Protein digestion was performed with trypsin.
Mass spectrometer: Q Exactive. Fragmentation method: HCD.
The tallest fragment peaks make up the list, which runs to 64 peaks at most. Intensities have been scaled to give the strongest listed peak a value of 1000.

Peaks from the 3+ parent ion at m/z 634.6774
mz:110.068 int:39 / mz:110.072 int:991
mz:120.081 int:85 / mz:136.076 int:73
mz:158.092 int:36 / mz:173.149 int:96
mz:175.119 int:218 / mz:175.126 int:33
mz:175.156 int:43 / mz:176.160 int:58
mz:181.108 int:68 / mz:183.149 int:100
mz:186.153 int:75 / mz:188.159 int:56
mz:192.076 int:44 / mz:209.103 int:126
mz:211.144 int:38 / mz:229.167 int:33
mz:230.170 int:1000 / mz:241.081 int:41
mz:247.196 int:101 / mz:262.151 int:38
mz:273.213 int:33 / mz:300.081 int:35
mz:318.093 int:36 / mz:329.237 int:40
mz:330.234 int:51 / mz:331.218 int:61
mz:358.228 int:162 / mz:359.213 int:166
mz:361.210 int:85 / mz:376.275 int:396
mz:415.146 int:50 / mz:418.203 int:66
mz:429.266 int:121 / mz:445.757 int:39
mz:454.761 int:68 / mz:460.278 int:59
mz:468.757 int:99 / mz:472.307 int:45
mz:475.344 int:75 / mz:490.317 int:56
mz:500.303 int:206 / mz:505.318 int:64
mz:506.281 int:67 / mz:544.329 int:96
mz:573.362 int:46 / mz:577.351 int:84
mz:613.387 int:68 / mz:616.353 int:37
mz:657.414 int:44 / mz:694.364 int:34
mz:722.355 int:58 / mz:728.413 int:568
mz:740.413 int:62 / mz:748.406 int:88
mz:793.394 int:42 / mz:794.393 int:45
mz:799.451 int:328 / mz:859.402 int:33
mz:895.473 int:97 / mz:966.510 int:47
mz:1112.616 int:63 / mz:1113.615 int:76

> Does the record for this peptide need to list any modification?
Yes, it is modified: a TMT 6/10/11-plex tag on the N-terminus and a TMT 6/10/11-plex tag on K13.

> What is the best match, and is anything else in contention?
#1 (tmt)-QAAIDAHAFNEEK(tmt) | confident, 99%

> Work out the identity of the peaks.
230.170 (intact tag); 110.072 (H immonium); 728.413 (b5); 376.275 (y1); 799.451 (b6); 500.303 (b3); 358.228 (b1); 209.103 (internal AH); 429.266 (b2); 468.757 (b7^2); 895.473 (y5); 748.406 (y4); 120.081 (F immonium); 181.108 (internal AH-CO); 613.387 (b4); 505.318 (y2); 330.234 (a1); 966.510 (y6); 472.307 (a3); 616.353 (y3-H2O)

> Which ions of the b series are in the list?
b1, b2, b3, b4, b5, b6 and b7.

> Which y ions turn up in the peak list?
y1, y2, y4, y5 and y6.

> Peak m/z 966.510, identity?
The peak at m/z 966.510 belongs to y6, i.e. the last 6 residues (AFNEEK), charge 1+.

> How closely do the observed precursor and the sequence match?
theoretical_mz=634.6756; error=+2.9 ppm.